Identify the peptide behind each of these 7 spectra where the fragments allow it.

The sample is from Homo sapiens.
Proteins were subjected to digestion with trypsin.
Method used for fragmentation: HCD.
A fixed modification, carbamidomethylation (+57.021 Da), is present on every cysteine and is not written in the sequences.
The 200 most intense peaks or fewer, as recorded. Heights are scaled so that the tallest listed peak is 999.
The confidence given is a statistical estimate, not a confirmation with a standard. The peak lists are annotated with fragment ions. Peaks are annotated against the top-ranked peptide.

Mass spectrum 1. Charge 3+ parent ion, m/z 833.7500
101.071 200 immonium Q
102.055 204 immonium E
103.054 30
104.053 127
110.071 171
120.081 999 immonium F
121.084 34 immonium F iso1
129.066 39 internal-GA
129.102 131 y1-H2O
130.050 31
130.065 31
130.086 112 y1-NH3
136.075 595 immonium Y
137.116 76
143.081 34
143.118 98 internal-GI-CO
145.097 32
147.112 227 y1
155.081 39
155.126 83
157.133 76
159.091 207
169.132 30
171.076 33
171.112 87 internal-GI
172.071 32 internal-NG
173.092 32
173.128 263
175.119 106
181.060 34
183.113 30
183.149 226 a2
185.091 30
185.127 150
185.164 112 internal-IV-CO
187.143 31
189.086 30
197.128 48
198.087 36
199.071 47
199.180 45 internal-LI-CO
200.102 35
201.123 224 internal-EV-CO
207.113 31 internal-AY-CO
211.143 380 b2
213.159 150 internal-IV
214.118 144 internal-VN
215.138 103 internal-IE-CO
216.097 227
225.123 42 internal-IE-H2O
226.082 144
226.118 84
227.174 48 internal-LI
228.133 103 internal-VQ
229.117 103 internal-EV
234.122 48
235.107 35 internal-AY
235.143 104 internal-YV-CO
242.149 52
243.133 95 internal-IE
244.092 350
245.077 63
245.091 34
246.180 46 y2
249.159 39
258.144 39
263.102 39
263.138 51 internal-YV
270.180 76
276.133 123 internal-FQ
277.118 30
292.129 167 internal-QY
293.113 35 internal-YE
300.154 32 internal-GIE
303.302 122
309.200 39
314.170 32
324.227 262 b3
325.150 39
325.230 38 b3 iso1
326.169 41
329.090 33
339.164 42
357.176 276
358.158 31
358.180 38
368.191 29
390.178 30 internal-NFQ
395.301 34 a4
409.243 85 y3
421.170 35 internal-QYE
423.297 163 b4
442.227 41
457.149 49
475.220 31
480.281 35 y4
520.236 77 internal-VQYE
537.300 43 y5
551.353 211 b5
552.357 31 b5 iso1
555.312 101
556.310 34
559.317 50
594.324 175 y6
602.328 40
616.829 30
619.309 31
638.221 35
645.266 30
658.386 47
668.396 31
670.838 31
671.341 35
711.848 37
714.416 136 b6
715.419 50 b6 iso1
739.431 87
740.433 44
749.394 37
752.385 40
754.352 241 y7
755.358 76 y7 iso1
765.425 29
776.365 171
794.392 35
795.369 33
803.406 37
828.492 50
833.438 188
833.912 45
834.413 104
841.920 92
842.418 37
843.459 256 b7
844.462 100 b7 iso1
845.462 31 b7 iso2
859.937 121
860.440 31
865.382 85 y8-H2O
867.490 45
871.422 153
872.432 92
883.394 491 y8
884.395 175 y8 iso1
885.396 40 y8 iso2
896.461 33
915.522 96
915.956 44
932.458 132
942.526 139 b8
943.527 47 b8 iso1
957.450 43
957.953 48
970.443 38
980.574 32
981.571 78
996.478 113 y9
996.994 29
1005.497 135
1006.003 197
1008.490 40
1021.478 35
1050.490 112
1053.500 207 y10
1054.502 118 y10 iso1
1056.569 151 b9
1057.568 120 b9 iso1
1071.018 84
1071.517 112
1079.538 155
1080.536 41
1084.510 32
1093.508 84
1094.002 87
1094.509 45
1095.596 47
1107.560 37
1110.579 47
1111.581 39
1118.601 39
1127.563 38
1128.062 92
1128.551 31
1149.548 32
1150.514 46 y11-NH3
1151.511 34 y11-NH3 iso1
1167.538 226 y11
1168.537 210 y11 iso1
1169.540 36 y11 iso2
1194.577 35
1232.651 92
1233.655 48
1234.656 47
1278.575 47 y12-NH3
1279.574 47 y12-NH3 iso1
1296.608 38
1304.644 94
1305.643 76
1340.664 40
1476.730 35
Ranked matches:
  PLIVQYEVNFQNGIECGGAYVK with an M+1 precursor (confidence 90%)
PTMs: only the fixed ones
Monoisotopic mass: 2497.2311 Da

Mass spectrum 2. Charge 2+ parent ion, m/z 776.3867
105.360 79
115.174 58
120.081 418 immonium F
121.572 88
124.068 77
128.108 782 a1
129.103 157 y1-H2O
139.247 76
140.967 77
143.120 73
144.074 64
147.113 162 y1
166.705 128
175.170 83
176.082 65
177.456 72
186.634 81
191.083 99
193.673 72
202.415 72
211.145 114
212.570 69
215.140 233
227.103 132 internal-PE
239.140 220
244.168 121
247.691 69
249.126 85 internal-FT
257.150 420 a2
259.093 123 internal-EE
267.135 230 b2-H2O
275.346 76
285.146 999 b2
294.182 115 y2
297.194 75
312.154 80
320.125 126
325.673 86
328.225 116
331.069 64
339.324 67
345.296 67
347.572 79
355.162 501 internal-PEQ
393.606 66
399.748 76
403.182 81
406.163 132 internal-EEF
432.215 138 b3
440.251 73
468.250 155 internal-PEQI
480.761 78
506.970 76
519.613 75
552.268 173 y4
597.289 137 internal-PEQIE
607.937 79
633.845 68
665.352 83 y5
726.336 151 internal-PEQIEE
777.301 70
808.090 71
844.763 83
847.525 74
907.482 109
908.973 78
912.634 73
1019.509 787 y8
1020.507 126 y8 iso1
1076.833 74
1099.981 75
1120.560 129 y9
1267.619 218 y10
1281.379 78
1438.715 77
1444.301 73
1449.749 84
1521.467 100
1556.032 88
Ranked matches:
  [Acetyl]-IEFTPEQIEEFK (confidence 99%)
PTMs: acetylation on the N-terminus
Monoisotopic mass: 1550.7504 Da

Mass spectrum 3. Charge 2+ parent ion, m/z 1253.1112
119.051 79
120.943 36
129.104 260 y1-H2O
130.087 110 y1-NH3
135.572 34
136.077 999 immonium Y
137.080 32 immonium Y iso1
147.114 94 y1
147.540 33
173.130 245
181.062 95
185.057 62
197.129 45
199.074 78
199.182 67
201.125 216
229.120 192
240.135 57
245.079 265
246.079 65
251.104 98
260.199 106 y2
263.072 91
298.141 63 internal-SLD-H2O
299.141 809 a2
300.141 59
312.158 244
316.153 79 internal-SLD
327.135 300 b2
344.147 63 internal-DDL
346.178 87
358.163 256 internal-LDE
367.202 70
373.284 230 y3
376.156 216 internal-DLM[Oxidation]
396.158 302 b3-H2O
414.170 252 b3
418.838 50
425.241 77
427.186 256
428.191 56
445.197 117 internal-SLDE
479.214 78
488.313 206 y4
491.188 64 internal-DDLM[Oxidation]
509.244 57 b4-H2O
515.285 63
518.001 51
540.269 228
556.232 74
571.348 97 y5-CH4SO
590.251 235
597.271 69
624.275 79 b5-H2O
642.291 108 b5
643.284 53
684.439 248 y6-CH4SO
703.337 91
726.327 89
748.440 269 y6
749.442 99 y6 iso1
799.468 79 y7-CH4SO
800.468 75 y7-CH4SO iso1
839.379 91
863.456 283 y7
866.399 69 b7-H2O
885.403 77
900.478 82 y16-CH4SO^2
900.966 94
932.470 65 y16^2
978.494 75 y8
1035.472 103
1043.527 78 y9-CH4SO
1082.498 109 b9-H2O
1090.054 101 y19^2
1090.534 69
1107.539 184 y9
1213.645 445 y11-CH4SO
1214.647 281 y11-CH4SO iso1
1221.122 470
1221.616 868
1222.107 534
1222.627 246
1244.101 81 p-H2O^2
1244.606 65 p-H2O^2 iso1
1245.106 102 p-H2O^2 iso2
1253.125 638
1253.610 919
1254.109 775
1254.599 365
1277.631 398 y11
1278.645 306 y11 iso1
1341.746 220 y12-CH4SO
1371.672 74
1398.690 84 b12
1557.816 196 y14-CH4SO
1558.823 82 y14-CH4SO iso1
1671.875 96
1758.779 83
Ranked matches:
  YYSLDELSEKGIEDDLM[Oxidation]DLIK (confidence 99%)
PTMs: oxidation on M17
Monoisotopic mass: 2504.1880 Da

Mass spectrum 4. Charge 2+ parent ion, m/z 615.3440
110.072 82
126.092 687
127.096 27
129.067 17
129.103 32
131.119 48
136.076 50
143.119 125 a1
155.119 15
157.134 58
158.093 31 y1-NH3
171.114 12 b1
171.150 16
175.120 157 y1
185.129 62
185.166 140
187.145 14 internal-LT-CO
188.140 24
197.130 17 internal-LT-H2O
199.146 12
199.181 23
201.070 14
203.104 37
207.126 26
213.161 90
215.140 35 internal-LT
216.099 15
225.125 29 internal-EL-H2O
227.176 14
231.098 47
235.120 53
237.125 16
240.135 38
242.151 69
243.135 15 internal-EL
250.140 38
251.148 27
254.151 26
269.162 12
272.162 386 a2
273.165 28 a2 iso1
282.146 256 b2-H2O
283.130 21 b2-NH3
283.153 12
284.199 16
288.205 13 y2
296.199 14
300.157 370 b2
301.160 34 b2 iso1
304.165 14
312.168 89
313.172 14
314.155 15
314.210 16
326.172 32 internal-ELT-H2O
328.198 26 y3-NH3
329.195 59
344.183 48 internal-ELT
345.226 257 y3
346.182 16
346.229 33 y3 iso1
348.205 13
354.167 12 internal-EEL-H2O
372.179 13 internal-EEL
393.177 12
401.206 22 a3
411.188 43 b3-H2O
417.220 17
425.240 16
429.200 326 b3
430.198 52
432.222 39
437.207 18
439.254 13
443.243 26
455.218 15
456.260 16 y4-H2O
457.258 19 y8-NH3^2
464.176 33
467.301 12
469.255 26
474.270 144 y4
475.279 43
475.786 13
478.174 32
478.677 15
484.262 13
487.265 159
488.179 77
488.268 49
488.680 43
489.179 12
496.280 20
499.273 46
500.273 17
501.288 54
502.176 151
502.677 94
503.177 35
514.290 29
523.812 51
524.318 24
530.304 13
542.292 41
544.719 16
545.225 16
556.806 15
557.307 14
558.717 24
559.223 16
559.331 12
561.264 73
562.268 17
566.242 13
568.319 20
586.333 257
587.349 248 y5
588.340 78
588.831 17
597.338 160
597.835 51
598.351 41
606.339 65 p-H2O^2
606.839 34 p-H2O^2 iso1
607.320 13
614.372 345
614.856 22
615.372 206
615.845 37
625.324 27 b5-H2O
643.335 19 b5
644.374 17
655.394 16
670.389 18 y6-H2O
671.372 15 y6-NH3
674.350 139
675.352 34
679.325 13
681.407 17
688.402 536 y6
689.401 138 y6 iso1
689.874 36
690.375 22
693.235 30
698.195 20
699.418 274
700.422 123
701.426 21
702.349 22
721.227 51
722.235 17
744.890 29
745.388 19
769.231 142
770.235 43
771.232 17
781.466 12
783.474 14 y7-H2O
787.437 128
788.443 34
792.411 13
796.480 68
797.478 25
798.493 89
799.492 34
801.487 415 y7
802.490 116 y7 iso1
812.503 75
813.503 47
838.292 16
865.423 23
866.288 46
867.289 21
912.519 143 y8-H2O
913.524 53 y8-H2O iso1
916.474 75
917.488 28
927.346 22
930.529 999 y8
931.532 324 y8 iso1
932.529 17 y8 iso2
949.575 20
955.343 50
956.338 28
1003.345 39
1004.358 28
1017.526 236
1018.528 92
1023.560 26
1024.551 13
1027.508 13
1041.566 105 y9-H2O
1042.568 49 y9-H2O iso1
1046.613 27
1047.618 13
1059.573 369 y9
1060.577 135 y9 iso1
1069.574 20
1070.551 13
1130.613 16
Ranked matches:
  [Acetyl]-KEELTLEGIR (confidence 85%)
  K[Acetyl]EELTLEGIR (confidence 10%)
Positional isomers that this scan does not fully resolve.
PTMs: acetylation on the N-terminus
Monoisotopic mass: 1228.6663 Da

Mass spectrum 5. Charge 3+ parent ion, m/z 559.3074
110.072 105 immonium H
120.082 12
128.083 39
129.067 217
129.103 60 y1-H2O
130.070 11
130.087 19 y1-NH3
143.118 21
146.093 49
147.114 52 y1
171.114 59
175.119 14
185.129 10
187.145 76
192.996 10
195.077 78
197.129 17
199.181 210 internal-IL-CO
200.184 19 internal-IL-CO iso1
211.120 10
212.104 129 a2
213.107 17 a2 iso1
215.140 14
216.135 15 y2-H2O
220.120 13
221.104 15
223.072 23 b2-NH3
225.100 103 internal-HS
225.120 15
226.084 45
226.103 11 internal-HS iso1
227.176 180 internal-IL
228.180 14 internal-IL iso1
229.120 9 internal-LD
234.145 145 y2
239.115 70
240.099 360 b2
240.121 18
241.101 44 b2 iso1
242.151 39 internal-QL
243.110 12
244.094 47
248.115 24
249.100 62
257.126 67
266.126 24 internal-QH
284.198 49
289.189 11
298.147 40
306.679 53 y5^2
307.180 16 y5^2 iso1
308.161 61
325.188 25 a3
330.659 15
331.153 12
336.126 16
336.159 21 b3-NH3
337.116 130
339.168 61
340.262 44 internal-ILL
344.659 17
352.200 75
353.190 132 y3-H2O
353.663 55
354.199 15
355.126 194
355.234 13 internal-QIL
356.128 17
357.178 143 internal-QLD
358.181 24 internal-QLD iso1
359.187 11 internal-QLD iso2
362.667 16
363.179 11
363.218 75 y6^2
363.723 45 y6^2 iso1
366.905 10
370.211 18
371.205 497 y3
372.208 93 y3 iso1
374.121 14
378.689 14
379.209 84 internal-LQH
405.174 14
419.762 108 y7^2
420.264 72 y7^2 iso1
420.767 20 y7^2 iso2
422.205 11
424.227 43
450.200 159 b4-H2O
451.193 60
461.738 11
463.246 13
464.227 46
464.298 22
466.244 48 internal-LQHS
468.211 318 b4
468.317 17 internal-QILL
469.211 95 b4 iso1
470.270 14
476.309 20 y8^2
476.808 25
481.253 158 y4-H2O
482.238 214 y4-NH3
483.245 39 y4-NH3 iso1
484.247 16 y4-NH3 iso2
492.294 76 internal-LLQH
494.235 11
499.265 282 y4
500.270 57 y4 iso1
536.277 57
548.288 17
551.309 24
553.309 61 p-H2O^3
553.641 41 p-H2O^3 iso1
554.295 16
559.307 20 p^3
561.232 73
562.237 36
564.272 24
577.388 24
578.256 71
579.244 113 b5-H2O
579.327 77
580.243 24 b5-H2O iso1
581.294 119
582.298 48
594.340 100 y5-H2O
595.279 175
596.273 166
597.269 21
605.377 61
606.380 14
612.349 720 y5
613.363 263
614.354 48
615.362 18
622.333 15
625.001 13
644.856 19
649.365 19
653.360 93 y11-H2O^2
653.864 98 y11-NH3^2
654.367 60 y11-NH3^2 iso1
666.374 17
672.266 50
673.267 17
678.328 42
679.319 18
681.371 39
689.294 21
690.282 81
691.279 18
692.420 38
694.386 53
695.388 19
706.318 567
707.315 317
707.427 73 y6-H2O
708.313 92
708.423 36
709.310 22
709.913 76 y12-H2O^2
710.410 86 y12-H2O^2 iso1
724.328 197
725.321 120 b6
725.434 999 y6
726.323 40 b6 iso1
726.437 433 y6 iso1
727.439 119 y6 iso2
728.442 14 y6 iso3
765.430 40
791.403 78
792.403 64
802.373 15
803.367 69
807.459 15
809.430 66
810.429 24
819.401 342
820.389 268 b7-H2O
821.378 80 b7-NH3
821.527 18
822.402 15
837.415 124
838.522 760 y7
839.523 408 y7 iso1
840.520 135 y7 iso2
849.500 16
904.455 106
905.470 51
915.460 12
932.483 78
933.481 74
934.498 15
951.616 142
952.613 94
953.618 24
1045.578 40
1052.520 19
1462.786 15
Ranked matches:
  [Gln->pyro-Glu]-QQLDEQILLLQHSK (confidence 98%)
PTMs: cyclisation to pyroglutamate on the N-terminus
Monoisotopic mass: 1674.8941 Da

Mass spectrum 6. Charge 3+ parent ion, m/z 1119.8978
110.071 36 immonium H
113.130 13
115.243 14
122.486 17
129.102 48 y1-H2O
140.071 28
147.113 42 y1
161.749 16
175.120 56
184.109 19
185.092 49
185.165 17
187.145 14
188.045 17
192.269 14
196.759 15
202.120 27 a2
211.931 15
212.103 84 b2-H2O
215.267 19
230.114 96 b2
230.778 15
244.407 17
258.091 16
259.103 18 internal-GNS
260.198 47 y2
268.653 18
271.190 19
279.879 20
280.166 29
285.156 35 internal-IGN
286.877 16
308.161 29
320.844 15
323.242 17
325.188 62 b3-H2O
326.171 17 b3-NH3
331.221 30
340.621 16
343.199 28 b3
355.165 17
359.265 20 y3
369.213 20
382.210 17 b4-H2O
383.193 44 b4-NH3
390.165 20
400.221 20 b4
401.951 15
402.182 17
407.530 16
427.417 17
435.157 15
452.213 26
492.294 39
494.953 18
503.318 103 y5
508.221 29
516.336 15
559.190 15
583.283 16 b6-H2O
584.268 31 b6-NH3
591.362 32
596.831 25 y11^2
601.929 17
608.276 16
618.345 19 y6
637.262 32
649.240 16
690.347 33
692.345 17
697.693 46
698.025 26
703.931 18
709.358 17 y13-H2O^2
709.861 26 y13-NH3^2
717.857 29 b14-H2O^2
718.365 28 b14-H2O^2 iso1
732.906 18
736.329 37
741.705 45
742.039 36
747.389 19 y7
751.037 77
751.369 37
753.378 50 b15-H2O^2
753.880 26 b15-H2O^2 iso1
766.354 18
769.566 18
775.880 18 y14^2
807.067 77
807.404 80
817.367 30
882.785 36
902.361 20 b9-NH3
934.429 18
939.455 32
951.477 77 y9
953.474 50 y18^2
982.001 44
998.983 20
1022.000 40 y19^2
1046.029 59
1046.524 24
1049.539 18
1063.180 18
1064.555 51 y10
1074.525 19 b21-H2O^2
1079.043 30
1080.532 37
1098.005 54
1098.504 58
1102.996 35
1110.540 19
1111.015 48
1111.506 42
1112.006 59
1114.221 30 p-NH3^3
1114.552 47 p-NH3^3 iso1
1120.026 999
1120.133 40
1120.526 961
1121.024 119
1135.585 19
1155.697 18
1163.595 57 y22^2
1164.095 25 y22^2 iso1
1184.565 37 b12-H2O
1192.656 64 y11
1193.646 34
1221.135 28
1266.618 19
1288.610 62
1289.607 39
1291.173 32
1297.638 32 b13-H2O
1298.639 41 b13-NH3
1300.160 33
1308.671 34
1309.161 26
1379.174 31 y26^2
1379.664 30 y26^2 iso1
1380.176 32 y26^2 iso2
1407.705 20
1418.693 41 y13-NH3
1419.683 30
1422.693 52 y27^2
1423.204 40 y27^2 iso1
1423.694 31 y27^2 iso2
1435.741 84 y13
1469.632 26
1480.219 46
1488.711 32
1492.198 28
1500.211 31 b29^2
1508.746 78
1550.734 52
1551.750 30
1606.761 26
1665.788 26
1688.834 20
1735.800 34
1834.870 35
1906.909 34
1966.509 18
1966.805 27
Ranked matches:
  QTIGNSCGTIGLIHAVANN[Deamidated]QDKLGFEDGSVLK (confidence 80%)
  QTIGNSCGTIGLIHAVANNQ[Deamidated]DKLGFEDGSVLK (confidence 10%)
  QTIGNSCGTIGLIHAVAN[Deamidated]NQDKLGFEDGSVLK (confidence 10%)
Positional isomers that this scan does not fully resolve.

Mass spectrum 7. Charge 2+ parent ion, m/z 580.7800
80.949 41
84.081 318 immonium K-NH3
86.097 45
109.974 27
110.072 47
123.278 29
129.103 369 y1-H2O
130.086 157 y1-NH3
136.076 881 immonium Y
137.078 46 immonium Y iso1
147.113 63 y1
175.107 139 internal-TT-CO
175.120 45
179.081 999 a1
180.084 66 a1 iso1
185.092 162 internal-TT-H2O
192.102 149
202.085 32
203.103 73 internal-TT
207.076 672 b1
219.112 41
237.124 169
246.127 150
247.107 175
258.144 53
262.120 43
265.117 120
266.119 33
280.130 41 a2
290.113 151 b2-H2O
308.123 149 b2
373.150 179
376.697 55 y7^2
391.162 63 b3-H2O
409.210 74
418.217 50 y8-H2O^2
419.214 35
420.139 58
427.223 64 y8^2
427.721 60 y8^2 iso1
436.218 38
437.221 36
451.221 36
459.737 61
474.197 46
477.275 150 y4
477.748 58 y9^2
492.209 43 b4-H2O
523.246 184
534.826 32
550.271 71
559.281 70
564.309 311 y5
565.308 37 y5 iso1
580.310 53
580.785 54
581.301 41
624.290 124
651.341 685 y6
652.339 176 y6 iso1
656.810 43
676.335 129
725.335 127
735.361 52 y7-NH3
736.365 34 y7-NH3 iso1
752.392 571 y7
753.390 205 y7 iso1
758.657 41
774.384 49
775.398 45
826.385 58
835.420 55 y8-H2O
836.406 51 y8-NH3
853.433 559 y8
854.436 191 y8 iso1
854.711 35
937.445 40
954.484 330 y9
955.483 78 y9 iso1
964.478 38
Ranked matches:
  [Carbamyl]-YTTTSSSSRK (confidence 99%)
PTMs: carbamylation on the N-terminus
Monoisotopic mass: 1159.5469 Da